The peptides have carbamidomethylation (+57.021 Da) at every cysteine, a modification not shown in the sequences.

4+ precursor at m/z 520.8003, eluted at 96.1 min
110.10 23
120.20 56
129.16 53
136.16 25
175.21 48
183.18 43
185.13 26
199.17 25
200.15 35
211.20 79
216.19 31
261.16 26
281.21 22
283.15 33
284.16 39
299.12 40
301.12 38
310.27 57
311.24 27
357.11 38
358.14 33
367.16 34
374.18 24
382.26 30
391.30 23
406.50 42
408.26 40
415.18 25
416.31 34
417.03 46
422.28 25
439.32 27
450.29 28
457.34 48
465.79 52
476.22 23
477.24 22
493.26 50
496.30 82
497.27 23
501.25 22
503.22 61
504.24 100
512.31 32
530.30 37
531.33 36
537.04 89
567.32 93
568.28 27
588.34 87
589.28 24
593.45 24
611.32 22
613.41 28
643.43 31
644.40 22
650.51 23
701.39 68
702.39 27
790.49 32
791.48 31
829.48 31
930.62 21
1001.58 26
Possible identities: {"[+26.0157]-LAVGEALTNIAATQIGDIKR": "good, 90%"}
Modified residues: an acetaldehyde adduct on the N-terminus
Monoisotopic mass: 2079.1688 Da
Precursor mass error: +1.6 ppm
Precursor neutral mass: 2079.172 Da
Stretches of unproven order: L1-A2, L7-T8, Q14-I15, G16-D17, I18-K19
Identified fragments:
175.21 y1
183.18 a2
211.20 b2
310.27 b3
367.16 b4
391.30 b8^2
415.18 y7^2
416.31 y3
465.79 y8^2
496.30 b5
497.27 b5 iso1
501.25 y9^2
537.04 y10^2
567.32 b6
568.28 b6 iso1
588.34 y5
589.28 y5 iso1
593.45 y11^2
650.51 y12^2
701.39 y6 or y13^2
829.48 y7
930.62 y8
1001.58 y9

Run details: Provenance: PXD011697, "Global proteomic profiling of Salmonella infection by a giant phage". Sample origin: Salmonella phage SPN3US. Sample details: material: cells; medium: M9CA medium with glucose. The proteins were cleaved with trypsin. The measurements were made on Orbitrap Fusion Lumos. MS2 resolution: low (0.5 m/z tolerance).